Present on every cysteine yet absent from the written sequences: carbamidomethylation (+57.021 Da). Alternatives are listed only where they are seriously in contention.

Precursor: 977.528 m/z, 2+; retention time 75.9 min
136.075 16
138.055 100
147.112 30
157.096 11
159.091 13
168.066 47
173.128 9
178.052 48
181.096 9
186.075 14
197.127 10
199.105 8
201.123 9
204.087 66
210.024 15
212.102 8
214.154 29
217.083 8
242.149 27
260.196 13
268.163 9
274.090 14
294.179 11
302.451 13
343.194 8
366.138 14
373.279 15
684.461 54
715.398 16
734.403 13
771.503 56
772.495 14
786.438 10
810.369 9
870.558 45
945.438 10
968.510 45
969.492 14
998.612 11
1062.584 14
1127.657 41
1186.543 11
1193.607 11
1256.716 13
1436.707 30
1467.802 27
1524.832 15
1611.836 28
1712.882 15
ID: QLTSGPNQ[+0.9840]EQVSPLTLLK - 90%; alternatively QLTSGPN[+0.9840]QEQVSPLTLLK - 10%
The doubt is over which residue is modified.
Mods: deamidation on Q8
Molecular formula: C85H144N22O30
Calculated monoisotopic mass: 1953.0419 Da
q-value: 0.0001
Protein: Alpha-2-antiplasmin (SERPINF2, P08697)
Protein positions: 34-51
Order taken from the database: Q1-L2, P6-N7, P13-T15
Annotation (best match): y1 at 147.112, int PN at 212.102, a2 at 214.154, b2 at 242.149, y2 at 260.196, b3 at 343.194, y3 at 373.279, y6 at 684.461, y13^2 at 734.403, y7 at 771.503, b8-NH3 at 810.369, y8 at 870.558, p-H2O^2 at 968.510, y9 at 998.612, y10 at 1127.657, y11 at 1256.716, y13 at 1467.802, y14 at 1524.832, y15 at 1611.836, y16 at 1712.882

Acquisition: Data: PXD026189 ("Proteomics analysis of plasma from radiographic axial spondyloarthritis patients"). Biological source: Homo sapiens. Sample conditions: material: depleted plasma; time: baseline; treatment: none (pre-treatment); clinical group: axial spondyloarthritis, responder. Enzyme used for proteolysis: trypsin. Note that the instrument was Q Exactive HF.